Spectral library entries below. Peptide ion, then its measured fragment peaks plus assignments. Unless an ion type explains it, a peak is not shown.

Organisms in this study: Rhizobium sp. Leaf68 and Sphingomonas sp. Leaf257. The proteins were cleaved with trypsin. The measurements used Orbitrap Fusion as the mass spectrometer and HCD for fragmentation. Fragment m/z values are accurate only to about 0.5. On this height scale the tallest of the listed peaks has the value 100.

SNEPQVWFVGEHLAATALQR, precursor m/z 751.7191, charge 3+
120.08; 9 = immonium F
157.09; 12 = y(1)-H2O
175.14; 7 = y(1)
184.04; 6 = b(2)-H2O
185.09; 26 = b(2)-NH3
202.05; 64 = b(2)
244.06; 7 = y(4)²⁺
286.14; 7 = y(2)-NH3
303.11; 9 = y(2) or a(3)
314.14; 27 = b(3)-NH3
331.11; 24 = b(3)
487.27; 8 = y(4)
490.89; 20 = y(9)²⁺
539.24; 8 = b(5)-NH3
571.38; 6 = y(5)-NH3
583.84; 22 = y(11)²⁺
588.40; 14 = y(5)
633.46; 29 = y(12)²⁺
641.84; 71 = y(17)³⁺
659.38; 20 = y(6)
660.43; 8 = y(6) iso1
707.14; 63 = y(13)²⁺
730.43; 50 = y(7)
731.49; 13 = y(7) iso1
800.10; 100 = y(14)²⁺
843.61; 25 = y(8)
844.48; 7 = y(8) iso1
849.70; 53 = y(15)²⁺
904.69; 8 = y(16)-H2O²⁺
913.53; 7 = y(16)²⁺
962.24; 87 = y(17)²⁺
980.50; 18 = y(9)
981.41; 6 = y(9) iso1
1166.67; 8 = y(11)
Match probability: 0.99

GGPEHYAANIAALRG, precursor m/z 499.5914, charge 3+
115.12; 4 = b(2)
136.12; 6 = immonium Y
215.11; 6 = y(2)-NH3
328.18; 5 = y(3)-NH3
341.21; 5 = b(4)
345.24; 12 = y(3)
392.21; 7 = b(8)²⁺
416.30; 61 = y(4)
417.28; 7 = y(4) iso1
478.19; 4 = b(5)
487.30; 100 = y(5)
488.32; 18 = y(5) iso1
600.41; 12 = y(6)
601.37; 4 = y(6) iso1
641.38; 6 = b(6)
712.32; 8 = b(7)
714.42; 5 = y(7)
783.36; 13 = b(8)
784.36; 3 = b(8) iso1
897.37; 30 = b(9)
898.37; 6 = b(9) iso1
Match probability: 0.99

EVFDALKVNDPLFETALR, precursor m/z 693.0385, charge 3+
120.05; 67 = immonium F
175.14; 15 = y(1)
201.18; 92 = a(2)
211.12; 26 = b(2)-H2O
229.08; 29 = b(2)
358.18; 13 = b(3)-H2O
368.75; 14 = y(6)²⁺
442.37; 7 = y(4)-H2O
460.31; 43 = y(4)
544.26; 21 = b(5)-H2O
557.37; 15 = b(10)-H2O²⁺
589.33; 54 = y(5)
590.35; 16 = y(5) iso1
615.29; 8 = b(11)²⁺
701.85; 21 = y(12)²⁺
736.46; 100 = y(6)
737.45; 33 = y(6) iso1
758.60; 14 = y(13)²⁺
793.92; 10 = y(14)²⁺
849.48; 14 = y(7)
916.25; 7 = y(16)-H2O²⁺
925.18; 50 = y(16)²⁺
946.61; 41 = y(8)
947.59; 16 = y(8) iso1
1113.58; 12 = b(10)-H2O
Match probability: 0.99

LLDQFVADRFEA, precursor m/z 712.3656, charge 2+
120.12; 14 = immonium F
199.13; 100 = a(2)
201.07; 14 = y(2)-H2O
219.19; 6 = y(2)
227.10; 51 = b(2)
342.19; 23 = b(3)
453.24; 9 = b(4)-NH3
470.27; 14 = b(4)
471.21; 6 = b(4) iso1
504.33; 10 = y(4)-H2O
522.30; 25 = y(4)
532.84; 13 = y(9)-H2O²⁺
589.36; 12 = a(5)
603.33; 9 = b(10)²⁺
617.38; 12 = b(5)
619.29; 16 = y(5)-H2O
637.38; 25 = y(5)
690.39; 5 = y(6)-H2O
703.45; 6 = parent-H2O²⁺
708.41; 98 = y(6)
709.31; 16 = y(6) iso1
807.45; 94 = y(7)
808.45; 21 = y(7) iso1
954.48; 63 = y(8)
955.42; 17 = y(8) iso1
1065.50; 7 = y(9)-NH3
1082.58; 12 = y(9)
1197.58; 5 = y(10)
Match probability: 0.99

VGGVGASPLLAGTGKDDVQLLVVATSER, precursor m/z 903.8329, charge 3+
129.10; 26 = a(2)
157.11; 14 = b(2) or y(1)-H2O
175.09; 9 = y(1)
186.14; 12 = a(3)
214.15; 56 = b(3)
285.21; 75 = a(4)
313.20; 17 = b(4)
342.20; 36 = a(5)
391.18; 10 = y(3)
413.26; 24 = a(6)
441.23; 13 = b(6)
492.28; 32 = y(4)
493.25; 8 = y(4) iso1
500.35; 10 = a(7)
510.31; 21 = b(7)-H2O
511.26; 7 = b(7)-H2O iso1
528.26; 11 = b(7)
563.30; 44 = y(5)
564.29; 9 = y(5) iso1
625.37; 7 = b(8)
645.45; 6 = y(6)-NH3
662.37; 70 = y(6)
663.35; 16 = y(6) iso1
761.47; 65 = y(7)
762.44; 23 = y(7) iso1
815.63; 6 = y(15)²⁺
874.53; 45 = y(8)
875.51; 13 = y(8) iso1
894.65; 27 = y(17)²⁺
922.54; 6 = b(11)
930.21; 38 = y(18)²⁺
986.62; 22 = y(19)²⁺
987.62; 25 = y(9)
988.59; 9 = y(9) iso1
1082.76; 7 = y(21)-H2O²⁺
1091.79; 100 = y(21)²⁺
1115.67; 7 = y(10)
1135.26; 16 = y(22)²⁺
1199.33; 12 = y(24)²⁺
Match probability: 0.99